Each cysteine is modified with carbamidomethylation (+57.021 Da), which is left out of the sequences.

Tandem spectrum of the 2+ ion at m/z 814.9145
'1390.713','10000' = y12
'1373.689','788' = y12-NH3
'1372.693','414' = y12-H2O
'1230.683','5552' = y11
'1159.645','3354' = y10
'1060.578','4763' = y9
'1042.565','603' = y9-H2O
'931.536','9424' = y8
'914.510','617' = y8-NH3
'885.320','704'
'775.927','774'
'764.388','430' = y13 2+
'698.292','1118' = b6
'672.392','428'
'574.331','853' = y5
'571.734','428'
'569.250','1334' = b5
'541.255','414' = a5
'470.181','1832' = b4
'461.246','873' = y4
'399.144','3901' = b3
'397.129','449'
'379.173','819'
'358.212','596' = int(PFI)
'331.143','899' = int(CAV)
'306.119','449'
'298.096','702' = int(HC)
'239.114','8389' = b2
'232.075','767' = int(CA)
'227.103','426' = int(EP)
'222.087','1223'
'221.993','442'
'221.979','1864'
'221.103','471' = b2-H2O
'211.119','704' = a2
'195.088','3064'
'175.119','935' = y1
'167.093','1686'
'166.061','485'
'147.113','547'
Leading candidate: THCAVEPFIIATNR (confidence 99%)
Theoretical neutral mass: 1627.8141 Da
Explained intensity: 82%
From protein: Lipoxygenase (KK1_043046, A0A151R074)
Organism: Cajanus cajan
Precursor neutral mass: 1627.814 Da

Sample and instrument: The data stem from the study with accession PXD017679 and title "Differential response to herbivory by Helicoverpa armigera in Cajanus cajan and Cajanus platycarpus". Sample source (organism): Cajanus cajan. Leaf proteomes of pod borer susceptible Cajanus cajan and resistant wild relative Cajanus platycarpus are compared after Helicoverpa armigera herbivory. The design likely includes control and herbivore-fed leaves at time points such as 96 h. Sample details: material: leaf. Enzymatic digestion was performed using trypsin. The instrument in this experiment was Q Exactive HF.